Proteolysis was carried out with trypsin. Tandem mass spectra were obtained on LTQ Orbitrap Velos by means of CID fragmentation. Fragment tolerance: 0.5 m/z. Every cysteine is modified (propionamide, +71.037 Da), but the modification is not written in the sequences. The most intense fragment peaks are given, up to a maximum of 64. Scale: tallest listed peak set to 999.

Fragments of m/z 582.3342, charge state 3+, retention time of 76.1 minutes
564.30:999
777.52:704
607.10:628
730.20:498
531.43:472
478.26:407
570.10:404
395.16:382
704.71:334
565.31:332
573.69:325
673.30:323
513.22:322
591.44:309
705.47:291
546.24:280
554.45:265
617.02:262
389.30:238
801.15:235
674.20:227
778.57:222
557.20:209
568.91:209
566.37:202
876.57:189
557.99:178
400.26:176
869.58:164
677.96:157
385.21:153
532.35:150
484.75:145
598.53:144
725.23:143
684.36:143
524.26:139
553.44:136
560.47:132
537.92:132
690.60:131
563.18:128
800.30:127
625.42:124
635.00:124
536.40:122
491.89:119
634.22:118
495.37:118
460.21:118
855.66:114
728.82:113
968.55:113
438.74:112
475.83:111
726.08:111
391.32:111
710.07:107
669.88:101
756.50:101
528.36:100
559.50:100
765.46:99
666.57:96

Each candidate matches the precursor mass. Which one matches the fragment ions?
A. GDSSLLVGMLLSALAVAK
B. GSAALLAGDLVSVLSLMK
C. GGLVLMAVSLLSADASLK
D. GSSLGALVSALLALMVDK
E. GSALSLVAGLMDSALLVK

B, which is GSAALLAGDLVSVLSLMK.

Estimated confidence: very strong
Assigned peaks:
391.32 y3
400.26 b5
478.26 y4
495.37 y9^2 or b6-H2O
513.22 b6
528.36 b12^2
591.44 y5
617.02 y12^2
673.30 y13^2
677.96 b15^2
690.60 y6
730.20 y14^2
756.50 b9
765.46 y15^2
777.52 y7
778.57 y7+i
801.15 y16^2
869.58 b10
876.57 y8
968.55 b11